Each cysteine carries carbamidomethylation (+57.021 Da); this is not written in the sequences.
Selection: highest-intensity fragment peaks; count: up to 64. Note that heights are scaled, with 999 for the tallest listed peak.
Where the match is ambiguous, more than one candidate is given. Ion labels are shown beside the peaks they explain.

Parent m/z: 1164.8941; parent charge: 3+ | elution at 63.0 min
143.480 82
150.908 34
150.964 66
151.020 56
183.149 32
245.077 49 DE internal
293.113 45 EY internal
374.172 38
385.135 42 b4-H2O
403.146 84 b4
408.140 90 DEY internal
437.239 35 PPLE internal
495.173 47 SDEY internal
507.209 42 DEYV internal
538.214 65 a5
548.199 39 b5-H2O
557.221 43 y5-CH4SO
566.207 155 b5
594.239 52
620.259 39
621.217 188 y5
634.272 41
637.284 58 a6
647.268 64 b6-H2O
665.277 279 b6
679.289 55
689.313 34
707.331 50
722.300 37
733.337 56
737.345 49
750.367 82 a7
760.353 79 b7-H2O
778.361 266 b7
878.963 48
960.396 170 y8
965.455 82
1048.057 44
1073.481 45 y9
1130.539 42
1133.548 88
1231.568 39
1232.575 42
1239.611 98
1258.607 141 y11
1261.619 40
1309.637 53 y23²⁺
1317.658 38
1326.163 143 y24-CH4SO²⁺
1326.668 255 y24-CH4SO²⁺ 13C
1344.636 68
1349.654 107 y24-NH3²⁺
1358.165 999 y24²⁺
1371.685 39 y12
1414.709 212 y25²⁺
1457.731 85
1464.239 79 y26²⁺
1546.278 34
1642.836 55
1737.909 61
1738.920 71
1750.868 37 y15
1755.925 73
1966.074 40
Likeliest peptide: ASDEYVLPPLEANDLDEHLIGKLPIEPNEM[+15.9949]D
Chance of being right: 0.85
Not ruled out: none close
Calculated monoisotopic mass: 3491.6654 Da
Mass error: -1.4 ppm
Matched intensity: 69%
Bonds covered: 11 of 30
Cleavage: one end was not made by the enzyme
Order not shown by the fragments: A1-E4, P9-D16, E17-L19, G21-K22, P24-E26, P27-D31

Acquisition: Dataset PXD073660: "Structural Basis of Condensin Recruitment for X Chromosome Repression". The sample originates from Caenorhabditis elegans. The sample: treatment: BS3 cross-linking; dose: 0.5 mM BS3; extract: in-gel trypsin digest of cross-linked bands. Protein cleavage by trypsin. Measured on Orbitrap Ascend.